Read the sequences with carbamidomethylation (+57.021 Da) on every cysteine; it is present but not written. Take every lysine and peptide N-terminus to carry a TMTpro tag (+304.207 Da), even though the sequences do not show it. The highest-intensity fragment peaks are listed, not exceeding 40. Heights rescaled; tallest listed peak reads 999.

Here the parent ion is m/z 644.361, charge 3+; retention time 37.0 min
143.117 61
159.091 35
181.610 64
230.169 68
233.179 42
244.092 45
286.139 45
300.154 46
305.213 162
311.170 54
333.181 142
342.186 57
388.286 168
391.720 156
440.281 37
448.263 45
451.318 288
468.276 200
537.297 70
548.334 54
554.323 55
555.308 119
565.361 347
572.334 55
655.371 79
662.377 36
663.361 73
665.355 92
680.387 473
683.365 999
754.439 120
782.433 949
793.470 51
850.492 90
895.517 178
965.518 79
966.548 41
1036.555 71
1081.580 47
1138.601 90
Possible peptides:
* YSQVLAN(deam)GLDNK - 0.99
Modifications: deamidation on N7
Intensity explained: 83%
Protein's organism: Homo sapiens
Measured neutral mass: 1930.061 Da
Matched peaks: y1 (451.318) | y2 (565.361) | y3 (680.387) | y4 (793.470) | y5 (850.492) | y6 (965.518) | y7 (1036.555) | b1 (468.276) | b2 (555.308) | b3 (683.365) | b4 (782.433) | b5 (895.517) | b6 (966.548) | b7 (1081.580) | b8 (1138.601) | y2-NH3 (548.334) | y3-H2O (662.377) | y3-NH3 (663.361) | b2-H2O (537.297) | b3-H2O (665.355) | a1 (440.281) | a3 (655.371) | a4 (754.439) | int AN(deam)G (244.092) | int N(deam)GL (286.139) | int LAN(deam) (300.154) | intact tag (305.213)

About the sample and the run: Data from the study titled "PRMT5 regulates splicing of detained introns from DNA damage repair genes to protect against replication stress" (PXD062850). Material from Homo sapiens was analysed. Conditions of this sample: material: Merkel cell carcinoma cells. Proteins were proteolysed with trypsin. Instrument: Orbitrap Eclipse; fragmentation: HCD.